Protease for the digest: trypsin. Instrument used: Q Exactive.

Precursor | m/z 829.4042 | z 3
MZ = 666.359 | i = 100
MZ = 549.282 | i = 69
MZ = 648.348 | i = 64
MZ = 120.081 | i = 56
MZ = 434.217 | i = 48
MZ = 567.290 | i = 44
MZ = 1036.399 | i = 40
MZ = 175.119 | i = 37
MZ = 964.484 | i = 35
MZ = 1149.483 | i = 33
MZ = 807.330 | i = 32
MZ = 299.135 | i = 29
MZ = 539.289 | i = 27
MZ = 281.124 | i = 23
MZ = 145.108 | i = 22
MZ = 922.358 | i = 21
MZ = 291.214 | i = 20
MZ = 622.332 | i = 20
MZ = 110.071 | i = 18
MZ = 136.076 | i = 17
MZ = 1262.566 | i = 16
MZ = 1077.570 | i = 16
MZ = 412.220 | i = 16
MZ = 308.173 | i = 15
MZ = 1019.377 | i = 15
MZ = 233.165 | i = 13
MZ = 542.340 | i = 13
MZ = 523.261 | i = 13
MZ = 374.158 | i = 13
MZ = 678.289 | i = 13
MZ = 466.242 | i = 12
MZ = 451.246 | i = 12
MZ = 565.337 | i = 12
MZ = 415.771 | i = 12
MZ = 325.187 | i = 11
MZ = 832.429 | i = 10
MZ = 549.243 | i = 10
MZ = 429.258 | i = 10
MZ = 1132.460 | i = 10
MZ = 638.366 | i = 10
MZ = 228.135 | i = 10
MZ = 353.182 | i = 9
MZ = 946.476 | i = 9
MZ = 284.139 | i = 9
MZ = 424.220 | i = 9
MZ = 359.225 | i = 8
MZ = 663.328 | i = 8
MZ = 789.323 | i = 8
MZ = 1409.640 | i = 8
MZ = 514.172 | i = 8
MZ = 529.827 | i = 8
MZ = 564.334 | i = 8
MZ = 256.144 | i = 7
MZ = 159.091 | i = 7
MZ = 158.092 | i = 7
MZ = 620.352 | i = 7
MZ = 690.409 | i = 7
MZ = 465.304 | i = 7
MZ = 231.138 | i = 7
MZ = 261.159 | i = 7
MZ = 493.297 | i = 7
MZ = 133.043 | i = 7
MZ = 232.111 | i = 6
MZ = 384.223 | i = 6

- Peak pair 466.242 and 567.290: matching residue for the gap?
  Peak-to-peak difference 101.048; matches threonine (T), residue mass 101.048.

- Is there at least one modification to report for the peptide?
  Yes: an iTRAQ 4-plex tag on the N-terminus and carbamidomethylation on C18.

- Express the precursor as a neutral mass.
  Take the m/z, subtract 1.00728, multiply what remains by 3, and you get 2485.191 Da.

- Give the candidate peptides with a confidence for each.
  (itraq4)-YTGTVPSNLFILNDEEDC(cam)VR (0.99)

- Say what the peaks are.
  F immonium (120.081), C(cam) immonium (133.043), Y immonium (136.076), whole tag (145.108), y1-17 (158.092), y1 (175.119), int. NL (228.135), int. LF-28 (233.165), int. LF (261.159), int. PSN-18 (281.124), int. PSN (299.135), b1 (308.173), int. PSNL (412.220), y3 (434.217), b3 (466.242), y4 (549.243), b4-18 (549.282), b4 (567.290), a5 (638.366), b5-18 (648.348), b5 (666.359), y5 (678.289), y6-18 (789.323), y6 (807.330), b7-18 (832.429), y7 (922.358), b8-18 (946.476), b8 (964.484), y8-17 (1019.377), y8 (1036.399), b9 (1077.570), y9-17 (1132.460), y9 (1149.483), y10 (1262.566), y11 (1409.640)